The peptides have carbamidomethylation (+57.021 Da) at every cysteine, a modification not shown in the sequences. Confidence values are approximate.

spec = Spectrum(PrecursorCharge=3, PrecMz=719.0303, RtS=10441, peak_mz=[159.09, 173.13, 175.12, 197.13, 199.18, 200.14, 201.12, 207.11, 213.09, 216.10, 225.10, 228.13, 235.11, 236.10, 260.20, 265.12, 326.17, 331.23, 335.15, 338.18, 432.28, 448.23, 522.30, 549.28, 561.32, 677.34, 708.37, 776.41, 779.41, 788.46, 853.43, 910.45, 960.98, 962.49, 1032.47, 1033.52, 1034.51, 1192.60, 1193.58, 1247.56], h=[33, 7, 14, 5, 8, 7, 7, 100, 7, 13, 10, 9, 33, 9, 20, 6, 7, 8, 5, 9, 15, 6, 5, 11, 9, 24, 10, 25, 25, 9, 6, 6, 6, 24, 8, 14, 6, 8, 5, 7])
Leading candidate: SHLLAADAPSSAAWVQTLCR via the M+1 peak
Confidence: highly likely, 90%
Modified residues: only the fixed ones | Theoretical neutral mass: 2153.0688 Da | Explained intensity: 44% | Bonds covered: 13 of 19 | Measured neutral mass: 2154.069 Da (M+1 peak) | Residues the ladder does not order: S1-H2, L4-A5, A6-D7, P9-A12
Peak identities: 159.09 = W immonium; 175.12 = y1; 200.14 = internal-VQ-CO; 225.10 = b2; 228.13 = internal-VQ; 335.15 = y2; 338.18 = b3; 448.23 = y3; 522.30 = b5; 549.28 = y4; 677.34 = y5; 708.37 = b7; 776.41 = y6; 779.41 = b8; 962.49 = y7; 1033.52 = y8; 1192.60 = b13

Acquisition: Sample origin: Homo sapiens. Experimental condition: material: cell line; strain: HEYA8. Proteolytic enzyme: trypsin. How were the ions fragmented? By HCD.